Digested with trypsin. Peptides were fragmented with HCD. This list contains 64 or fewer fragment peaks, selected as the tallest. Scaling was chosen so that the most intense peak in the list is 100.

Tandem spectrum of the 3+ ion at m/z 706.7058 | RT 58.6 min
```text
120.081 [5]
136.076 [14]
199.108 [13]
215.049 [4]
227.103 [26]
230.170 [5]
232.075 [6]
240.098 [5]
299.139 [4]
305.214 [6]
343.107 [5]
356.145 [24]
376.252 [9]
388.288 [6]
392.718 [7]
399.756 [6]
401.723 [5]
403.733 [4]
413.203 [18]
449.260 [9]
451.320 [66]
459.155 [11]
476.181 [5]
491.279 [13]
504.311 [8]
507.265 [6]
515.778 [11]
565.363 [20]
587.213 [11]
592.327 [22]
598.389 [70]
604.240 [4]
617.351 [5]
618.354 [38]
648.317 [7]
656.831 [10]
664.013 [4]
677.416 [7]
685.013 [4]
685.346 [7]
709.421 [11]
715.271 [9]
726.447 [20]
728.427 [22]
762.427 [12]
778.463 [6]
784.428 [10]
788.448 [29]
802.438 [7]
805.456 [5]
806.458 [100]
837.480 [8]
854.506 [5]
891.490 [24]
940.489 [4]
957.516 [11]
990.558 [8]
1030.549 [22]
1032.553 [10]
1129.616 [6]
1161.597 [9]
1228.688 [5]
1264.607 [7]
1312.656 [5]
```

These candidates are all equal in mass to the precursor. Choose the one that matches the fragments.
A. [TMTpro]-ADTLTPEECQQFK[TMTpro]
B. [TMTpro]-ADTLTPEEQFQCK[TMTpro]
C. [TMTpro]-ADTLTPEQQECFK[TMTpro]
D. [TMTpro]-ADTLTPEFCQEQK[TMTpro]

Pick A, [TMTpro]-ADTLTPEECQQFK[TMTpro].

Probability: 99%
Interpreted peaks: {"120.081": "immonium F", "199.108": "internal TP", "227.103": "internal PE", "232.075": "internal CQ", "305.214": "whole tag", "356.145": "internal PEE", "376.252": "b1", "451.320": "y1", "459.155": "internal PEEC", "491.279": "b2", "587.213": "internal PEECQ", "592.327": "b3", "598.389": "y2", "648.317": "y8-NH3²⁺", "656.831": "y8²⁺", "709.421": "y3-NH3", "715.271": "internal PEECQQ", "726.447": "y3", "778.463": "a5", "788.448": "b5-H2O", "806.458": "b5", "837.480": "y4-NH3", "854.506": "y4", "940.489": "y5-NH3", "957.516": "y5", "1032.553": "b7", "1161.597": "b8", "1264.607": "b9", "1312.656": "y8"}